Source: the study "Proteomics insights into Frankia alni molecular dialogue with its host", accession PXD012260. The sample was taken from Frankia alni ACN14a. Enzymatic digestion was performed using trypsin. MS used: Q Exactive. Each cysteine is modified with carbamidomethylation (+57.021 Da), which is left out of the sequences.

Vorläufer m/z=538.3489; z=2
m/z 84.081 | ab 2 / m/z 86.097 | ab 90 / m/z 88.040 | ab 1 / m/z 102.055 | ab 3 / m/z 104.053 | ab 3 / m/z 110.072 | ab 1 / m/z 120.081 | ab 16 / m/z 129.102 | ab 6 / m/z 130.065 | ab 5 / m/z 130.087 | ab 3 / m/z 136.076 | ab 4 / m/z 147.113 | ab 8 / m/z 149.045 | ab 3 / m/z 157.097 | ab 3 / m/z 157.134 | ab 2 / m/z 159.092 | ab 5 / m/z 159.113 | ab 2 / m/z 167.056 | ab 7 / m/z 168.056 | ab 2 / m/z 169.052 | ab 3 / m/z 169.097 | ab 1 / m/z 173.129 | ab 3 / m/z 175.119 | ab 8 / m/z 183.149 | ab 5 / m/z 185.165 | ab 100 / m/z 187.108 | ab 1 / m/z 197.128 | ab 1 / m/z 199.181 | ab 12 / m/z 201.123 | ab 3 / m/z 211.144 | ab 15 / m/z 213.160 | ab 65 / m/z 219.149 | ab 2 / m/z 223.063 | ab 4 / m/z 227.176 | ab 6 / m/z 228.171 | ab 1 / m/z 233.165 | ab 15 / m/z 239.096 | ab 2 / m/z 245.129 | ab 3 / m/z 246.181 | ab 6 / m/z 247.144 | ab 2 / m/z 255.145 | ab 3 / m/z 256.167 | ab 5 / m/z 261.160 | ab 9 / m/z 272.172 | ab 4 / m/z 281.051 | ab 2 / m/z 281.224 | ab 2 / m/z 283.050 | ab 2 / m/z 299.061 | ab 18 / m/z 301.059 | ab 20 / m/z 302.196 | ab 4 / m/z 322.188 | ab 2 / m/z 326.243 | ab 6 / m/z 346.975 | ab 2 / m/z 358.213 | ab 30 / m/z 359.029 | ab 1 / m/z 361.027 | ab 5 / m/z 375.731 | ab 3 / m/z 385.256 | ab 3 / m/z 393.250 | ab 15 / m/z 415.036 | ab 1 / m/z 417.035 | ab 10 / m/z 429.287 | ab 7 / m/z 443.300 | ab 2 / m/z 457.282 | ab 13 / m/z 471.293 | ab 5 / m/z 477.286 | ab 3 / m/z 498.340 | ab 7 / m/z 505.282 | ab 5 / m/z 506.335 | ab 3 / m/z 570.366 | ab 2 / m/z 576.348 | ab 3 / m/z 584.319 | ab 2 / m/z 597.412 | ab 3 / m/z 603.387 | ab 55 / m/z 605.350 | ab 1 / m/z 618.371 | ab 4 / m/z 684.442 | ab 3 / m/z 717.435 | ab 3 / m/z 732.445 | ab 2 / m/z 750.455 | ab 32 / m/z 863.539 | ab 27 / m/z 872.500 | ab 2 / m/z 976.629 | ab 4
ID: VLIFPLFVK, probability 99%
Modified residues: none | Calculated monoisotopic mass: 1074.6841 Da | Mass error: -0.8 ppm | Bonds covered: 8 of 8 | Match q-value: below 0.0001 | Precursor neutral mass: 1074.683 Da
Explained peaks: y(1)+ = 147.113 | y(2)+ = 246.181 | y(3)+ = 393.250 | y(4)+ = 506.335 | y(5)+ = 603.387 | y(5)++ = 302.196 | y(6)+ = 750.455 | y(6)++ = 375.731 | y(7)+ = 863.539 | y(8)+ = 976.629 | b(2)+ = 213.160 | b(3)+ = 326.243 | b(5)+ = 570.366 | y(1)-H2O+ = 129.102 | y(1)-NH3+ = 130.087 | y(2)-H2O+ = 228.171 | a(2)+ = 185.165 | PL-CO internal = 183.149 | LI-CO internal = 199.181 | PL internal = 211.144 | FV-CO internal = 219.149 | LI internal = 227.176 | IF-CO internal = 233.165 | FP internal = 245.129 | FV internal = 247.144 | IF internal = 261.160 | IFP internal = 358.213 | PLFV internal = 457.282 | LIFP internal = 471.293 | FPLF internal = 505.282 | Imm-K-NH3 = 84.081 | Imm-L/I = 86.097 | Imm-F = 120.081